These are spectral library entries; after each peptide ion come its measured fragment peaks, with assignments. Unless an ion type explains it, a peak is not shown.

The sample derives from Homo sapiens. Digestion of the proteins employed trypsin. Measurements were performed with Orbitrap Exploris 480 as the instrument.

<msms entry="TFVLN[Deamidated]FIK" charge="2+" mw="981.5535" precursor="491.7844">
<mz>120.080 129.102 130.086 147.112 185.165 213.159 219.149 221.128 229.118 235.107 247.143 249.122 260.196 263.102 330.181 348.190 376.185 407.265 461.273 475.254 489.270 505.264 522.291 635.374 734.443 881.513</mz>
<RelativeIntensity>23 7 4 11 3 3 6 100 2 6 2 26 12 6 1 5 8 12 3 5 1 1 19 19 26 3</RelativeIntensity>
<label>"imm F" "y1-H2O" "y1-NH3" "y1" "internal-VL-CO" "internal-VL" "internal-FV-CO" "a2" "internal-LN[Deamidated]" "internal-N[Deamidated]F-CO" "internal-FV" "b2" "y2" "internal-N[Deamidated]F" "b3-H2O" "b3" "internal-LN[Deamidated]F" "y3" "b4" "internal-FVLN[Deamidated]" "internal-LN[Deamidated]FI" "y4-NH3" "y4" "y5" "y6" "y7"</label>
</msms>
Reliability: high

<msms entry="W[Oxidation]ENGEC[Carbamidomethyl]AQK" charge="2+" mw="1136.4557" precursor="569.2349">
<mz>101.071 102.055 129.102 130.086 133.043 147.113 159.091 175.087 232.075 257.161 258.144 275.172 301.114 304.129 314.111 332.124 346.207 360.134 428.157 461.145 506.241 560.229 614.221 635.286 692.302 774.251 789.326 806.346 845.280 917.378 918.367 935.385 973.346 974.343</mz>
<RelativeIntensity>18 11 54 25 18 47 21 100 6 22 27 18 10 43 33 23 21 8 7 6 29 43 16 8 29 12 21 75 13 11 14 33 5 6</RelativeIntensity>
<label>"imm Q" "imm E" "y1-H2O" "y1-NH3" "imm C(cam)" "y1" "imm W" "a1" "internal-C[Carbamidomethyl]A" "y2-H2O" "y2-NH3" "y2" "internal-ENG" "a2" "b2-H2O" "b2" "y3" "internal-C[Carbamidomethyl]AQ" "b3-H2O" "internal-NGEC[Carbamidomethyl]" "y4" "prec-H2O++" "b5-H2O" "y5" "y6" "b6-H2O" "y7-NH3" "y7" "b7-H2O" "y8-H2O" "y8-NH3" "y8" "b8-H2O" "b8-NH3"</label>
</msms>
Reliability: fairly high

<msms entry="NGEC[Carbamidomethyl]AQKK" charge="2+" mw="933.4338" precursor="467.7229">
<mz>101.071 102.055 129.102 130.087 133.043 144.077 147.113 155.046 172.072 257.198 275.207 284.088 301.114 317.671 360.135 373.187 385.257 386.239 403.267 410.703 459.208 474.304 617.312 634.334 745.365 763.376 820.399</mz>
<RelativeIntensity>6 19 100 17 17 12 32 5 28 5 15 8 13 12 8 8 6 7 5 34 27 15 6 42 4 14 25</RelativeIntensity>
<label>"imm Q" "imm E" "y1-H2O" "y1-NH3" "imm C(cam)" "a2" "y1" "b2-NH3" "b2" "y2-H2O" "y2" "b3-NH3" "b3" "y5++" "internal-C[Carbamidomethyl]AQ" "y6-H2O++" "y3-H2O" "y3-NH3" "y3" "y7++" "prec-NH3++" "y4" "y5-NH3" "y5" "y6-H2O" "y6" "y7"</label>
</msms>
Reliability: high

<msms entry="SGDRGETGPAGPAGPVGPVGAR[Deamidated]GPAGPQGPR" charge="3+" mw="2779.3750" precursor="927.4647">
<mz>175.119 226.119 254.150 283.140 329.192 554.301 577.269 602.255 605.772 611.329 687.864 703.310 779.411 836.437 985.434 993.509 1064.546 1104.550 1121.579 1153.521 1210.545 1317.693 1357.694 1374.731 1378.674 1406.673 1463.686</mz>
<RelativeIntensity>36 23 16 10 11 14 15 12 17 20 11 10 39 100 43 16 11 15 32 27 52 18 10 17 17 24 19</RelativeIntensity>
<label>"y1" "internal-GPA" "internal-GPV" "internal-GPQ" "y3" "y5" "b13++" "b6" "b14++" "y6" "y15++" "b7" "y8" "y9" "b11" "y10" "y11" "y12-NH3" "y12" "b13" "b14" "y14" "y15-NH3" "y15" "a16" "b16" "b17"</label>
</msms>
Reliability: fairly high